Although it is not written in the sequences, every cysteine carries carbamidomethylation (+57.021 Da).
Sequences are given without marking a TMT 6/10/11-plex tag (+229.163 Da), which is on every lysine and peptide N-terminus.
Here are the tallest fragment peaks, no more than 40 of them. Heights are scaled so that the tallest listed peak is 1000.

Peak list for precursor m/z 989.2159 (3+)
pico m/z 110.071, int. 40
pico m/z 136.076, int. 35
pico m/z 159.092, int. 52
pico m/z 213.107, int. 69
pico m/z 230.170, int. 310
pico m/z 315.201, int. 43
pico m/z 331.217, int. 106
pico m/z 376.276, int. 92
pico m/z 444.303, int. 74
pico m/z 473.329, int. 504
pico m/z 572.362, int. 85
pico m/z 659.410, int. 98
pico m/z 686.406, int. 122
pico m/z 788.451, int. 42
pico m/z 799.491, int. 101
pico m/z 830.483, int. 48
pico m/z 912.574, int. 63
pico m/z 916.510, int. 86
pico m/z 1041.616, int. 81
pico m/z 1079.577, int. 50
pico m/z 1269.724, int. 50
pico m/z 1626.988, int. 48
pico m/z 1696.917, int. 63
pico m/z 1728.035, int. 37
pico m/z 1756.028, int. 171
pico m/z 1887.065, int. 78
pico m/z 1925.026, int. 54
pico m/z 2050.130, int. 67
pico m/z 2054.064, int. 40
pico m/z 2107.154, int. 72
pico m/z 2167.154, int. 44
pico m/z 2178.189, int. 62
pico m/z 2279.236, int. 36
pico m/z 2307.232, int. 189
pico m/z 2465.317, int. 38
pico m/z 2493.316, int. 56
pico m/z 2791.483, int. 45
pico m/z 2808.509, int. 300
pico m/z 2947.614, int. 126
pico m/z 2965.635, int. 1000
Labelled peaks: 2965.64 precursor+, 473.33 y2+, 230.17 cleaved tag, 2307.23 b16+, 1756.03 b11+, 686.41 b4+, 331.22 b1+, 799.49 b5+, 659.41 y3+, 376.28 y1+, 916.51 y6+, 572.36 b3+, 1041.62 b7+, 1887.07 b12+, 444.30 b2+, 2107.15 b14+, 2050.13 b13+, 1696.92 y10+, 912.57 b6+, 2178.19 b15+, 2493.32 b17+, 1925.03 y12+, 159.09 immonium W, 1079.58 y7+, 1269.72 b9+, 1626.99 b10+, 2167.15 y14+, 788.45 y4+, 2054.06 y13+, 2465.32 a17+, 1728.04 a11+, 2279.24 a16+, 136.08 immonium Y
Top hit: TLQNILEVEKEMYGAEWPK [firm]
Chemical formula: C127[13C]12H220N27[15N]3O38S; Mass error: +0.7 ppm; Matched intensity: 86%; Bond coverage: 17 of 18; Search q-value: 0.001; Organism: Homo sapiens; Observed mass: 2964.626 Da; Order not shown by the fragments: V8-E9

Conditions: The material is from Homo sapiens. Recorded for this sample: material: esophageal biopsy; multiplexed: Barrett's esophagus, paired adjacent normal and non-Barrett's control biopsies. Proteins were subjected to digestion with trypsin. MS used: Q Exactive HF-X. The peak lists were processed by MaxQuant, which moves fragments of known charge to their 1+ m/z.